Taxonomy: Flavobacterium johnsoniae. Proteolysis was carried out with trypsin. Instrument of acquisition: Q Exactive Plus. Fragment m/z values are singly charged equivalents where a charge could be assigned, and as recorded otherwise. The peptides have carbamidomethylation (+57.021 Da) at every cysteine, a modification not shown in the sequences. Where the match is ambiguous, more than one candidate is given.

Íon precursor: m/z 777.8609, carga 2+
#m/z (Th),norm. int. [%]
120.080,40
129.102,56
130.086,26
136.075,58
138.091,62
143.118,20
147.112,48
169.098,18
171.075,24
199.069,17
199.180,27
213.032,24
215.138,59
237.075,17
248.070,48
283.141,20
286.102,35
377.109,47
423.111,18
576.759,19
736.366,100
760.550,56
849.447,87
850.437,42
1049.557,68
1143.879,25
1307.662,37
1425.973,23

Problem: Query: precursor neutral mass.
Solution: It is 1553.707 Da, since (m/z − 1.00728) × 2 gives that value.

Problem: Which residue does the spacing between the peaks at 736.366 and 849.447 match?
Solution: The gap equals 113.081 and corresponds to leucine or isoleucine (L/I), which has a residue mass of 113.084.

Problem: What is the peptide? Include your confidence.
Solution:
- SCEESLICTNLTK (99%)

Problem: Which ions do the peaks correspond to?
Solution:
m/z 129.102: y1-H2O
m/z 130.086: y1-NH3
m/z 147.112: y1
m/z 215.138: internal LT
m/z 248.070: b2
m/z 377.109: b3
m/z 736.366: y6
m/z 849.447: y7
m/z 850.437: y7 isotope
m/z 1049.557: y9
m/z 1307.662: y11

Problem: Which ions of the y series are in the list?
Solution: y1, y6, y7, y9 and y11.

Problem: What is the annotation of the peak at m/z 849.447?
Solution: m/z 849.447 = y7; the last 7 residues (ICTNLTK), charge 1+.

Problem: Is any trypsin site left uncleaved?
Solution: None were missed.

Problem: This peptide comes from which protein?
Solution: YD repeat protein (Fjoh_0606, A5FMC0), residues 784 to 796.